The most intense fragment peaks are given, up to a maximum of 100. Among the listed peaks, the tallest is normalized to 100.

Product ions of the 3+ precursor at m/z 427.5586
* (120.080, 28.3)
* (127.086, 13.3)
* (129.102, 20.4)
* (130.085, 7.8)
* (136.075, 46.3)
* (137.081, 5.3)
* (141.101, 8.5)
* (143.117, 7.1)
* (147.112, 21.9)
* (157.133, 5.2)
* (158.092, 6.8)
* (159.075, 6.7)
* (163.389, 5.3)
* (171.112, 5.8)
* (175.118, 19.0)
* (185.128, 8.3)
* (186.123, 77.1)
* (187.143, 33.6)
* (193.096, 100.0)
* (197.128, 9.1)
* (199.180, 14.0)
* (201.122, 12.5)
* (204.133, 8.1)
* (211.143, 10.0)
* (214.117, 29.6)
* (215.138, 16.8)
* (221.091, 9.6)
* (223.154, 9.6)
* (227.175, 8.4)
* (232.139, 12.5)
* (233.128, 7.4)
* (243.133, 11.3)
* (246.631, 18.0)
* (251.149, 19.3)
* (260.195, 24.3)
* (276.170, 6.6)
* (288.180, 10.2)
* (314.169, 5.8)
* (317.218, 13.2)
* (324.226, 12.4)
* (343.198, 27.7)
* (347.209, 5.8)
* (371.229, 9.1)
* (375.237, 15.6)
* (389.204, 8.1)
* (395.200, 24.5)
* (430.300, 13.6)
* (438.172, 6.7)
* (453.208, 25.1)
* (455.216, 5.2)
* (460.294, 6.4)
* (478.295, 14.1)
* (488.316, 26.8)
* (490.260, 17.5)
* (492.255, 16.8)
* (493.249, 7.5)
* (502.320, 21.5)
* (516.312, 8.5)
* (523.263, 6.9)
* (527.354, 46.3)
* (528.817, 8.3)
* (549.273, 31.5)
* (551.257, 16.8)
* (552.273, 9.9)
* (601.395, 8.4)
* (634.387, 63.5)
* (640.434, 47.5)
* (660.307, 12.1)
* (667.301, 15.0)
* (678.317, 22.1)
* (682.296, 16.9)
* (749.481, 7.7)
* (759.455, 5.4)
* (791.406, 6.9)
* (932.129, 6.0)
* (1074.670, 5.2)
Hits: {"TIQFIEGPYGR": "50%", "TLQFIEGPYGR": "50%"}
I/L variants: identical fragment masses.
Neutral mass: 1279.654 Da
Peak annotations (first sequence):
  175.118 y1+
  232.139 y2+
  395.200 y3+
  492.255 y4+
  246.631 y4++
  549.273 y5+
  678.317 y6+
  791.406 y7+
  215.138 b2+
  343.198 b3+
  490.260 b4+
  158.092 y1-NH3+
  660.307 y6-H2O+
  197.128 b2-H2O+
  187.143 a2+
  120.080 imm F
  136.075 imm Y

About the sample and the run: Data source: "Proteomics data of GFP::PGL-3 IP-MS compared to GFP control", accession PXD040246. The origin of the sample is Caenorhabditis elegans. Recorded for this sample: material: embryos; treatment: heat stress (26 °C); extract: GFP-Trap immunoprecipitation. Protein cleavage by trypsin. Mass spectrometer: Orbitrap Exploris 480. Fragmentation method: HCD.